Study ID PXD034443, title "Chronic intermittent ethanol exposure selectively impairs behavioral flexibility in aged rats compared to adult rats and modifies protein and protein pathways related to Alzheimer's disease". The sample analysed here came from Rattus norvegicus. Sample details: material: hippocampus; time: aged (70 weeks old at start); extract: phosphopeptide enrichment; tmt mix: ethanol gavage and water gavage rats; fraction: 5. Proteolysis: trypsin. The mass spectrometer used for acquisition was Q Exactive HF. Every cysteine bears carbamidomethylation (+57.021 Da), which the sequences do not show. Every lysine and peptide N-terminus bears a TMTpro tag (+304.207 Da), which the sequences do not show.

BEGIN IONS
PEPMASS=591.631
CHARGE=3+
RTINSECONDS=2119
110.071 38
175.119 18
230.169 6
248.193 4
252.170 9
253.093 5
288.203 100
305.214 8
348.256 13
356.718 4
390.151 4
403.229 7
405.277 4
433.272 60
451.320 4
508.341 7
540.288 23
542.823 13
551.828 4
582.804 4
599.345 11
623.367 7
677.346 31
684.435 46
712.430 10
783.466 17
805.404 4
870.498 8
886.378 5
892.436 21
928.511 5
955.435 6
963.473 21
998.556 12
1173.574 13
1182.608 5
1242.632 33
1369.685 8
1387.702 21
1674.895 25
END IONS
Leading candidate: QPS[Phospho]IASQHHDIR (confidence 99%)
Formula: C66[13C]7H119N22[15N]2O25P | Calculated mass: 1771.8691 Da | Share of listed intensity explained: 71%
Explained peaks:
- 110.071: Imm-H
- 175.119: y1
- 253.093: internal HD
- 288.203: y2
- 305.214: cleaved tag
- 390.151: internal HHD
- 403.229: y3
- 405.277: a1
- 433.272: b1
- 540.288: y4
- 599.345: b3-H3PO4
- 677.346: y5
- 712.430: b4-H3PO4
- 783.466: b5-H3PO4
- 805.404: y6
- 870.498: b6-H3PO4
- 892.436: y7
- 963.473: y8
- 998.556: b7-H3PO4
- 1242.632: y11-H3PO4
- 1387.702: b10-H3PO4